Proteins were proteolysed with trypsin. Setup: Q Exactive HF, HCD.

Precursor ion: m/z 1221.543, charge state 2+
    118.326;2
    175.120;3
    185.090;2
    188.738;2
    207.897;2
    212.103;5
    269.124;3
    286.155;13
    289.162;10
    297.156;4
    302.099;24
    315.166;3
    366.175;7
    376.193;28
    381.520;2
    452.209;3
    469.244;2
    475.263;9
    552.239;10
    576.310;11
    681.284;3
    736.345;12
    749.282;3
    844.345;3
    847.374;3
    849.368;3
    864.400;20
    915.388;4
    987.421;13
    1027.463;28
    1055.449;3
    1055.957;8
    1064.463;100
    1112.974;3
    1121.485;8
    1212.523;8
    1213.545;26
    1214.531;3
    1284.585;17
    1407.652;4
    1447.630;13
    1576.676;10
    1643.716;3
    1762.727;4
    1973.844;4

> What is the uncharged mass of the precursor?
2441.071 Da; that is (m/z − 1.00728) times 2.

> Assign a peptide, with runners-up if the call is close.
VTNPGPNGEEYAWYQC(cam)TVSGGR
Confidence: 99%
Other candidates: none found

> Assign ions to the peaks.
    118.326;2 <?>
    175.120;3 <y1>
    185.090;2 <?>
    188.738;2 <?>
    207.897;2 <?>
    212.103;5 <NP internal>
    269.124;3 <NPG internal>
    286.155;13 <?>
    289.162;10 <y3>
    297.156;4 <b3-H2O>
    302.099;24 <?>
    315.166;3 <b3>
    366.175;7 <NPGP internal>
    376.193;28 <y4>
    381.520;2 <?>
    452.209;3 <b5-NH3>
    469.244;2 <b5>
    475.263;9 <y5>
    552.239;10 <PGPNGE internal>
    576.310;11 <y6>
    681.284;3 <?>
    736.345;12 <y7>
    749.282;3 <?>
    844.345;3 <?>
    847.374;3 <y8-NH3>
    849.368;3 <b9-NH3>
    864.400;20 <y8>
    915.388;4 <?>
    987.421;13 <y17²⁺>
    1027.463;28 <y9>
    1055.449;3 <y19-H2O²⁺>
    1055.957;8 <y19-NH3²⁺>
    1064.463;100 <y19²⁺>
    1112.974;3 <y20-NH3²⁺>
    1121.485;8 <y20²⁺>
    1212.523;8 <p-H2O²⁺>
    1213.545;26 <y10>
    1214.531;3 <?>
    1284.585;17 <y11>
    1407.652;4 <?>
    1447.630;13 <y12>
    1576.676;10 <y13>
    1643.716;3 <?>
    1762.727;4 <y15>
    1973.844;4 <y17>

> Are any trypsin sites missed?
The peptide contains none.

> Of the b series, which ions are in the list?
b3 and b5.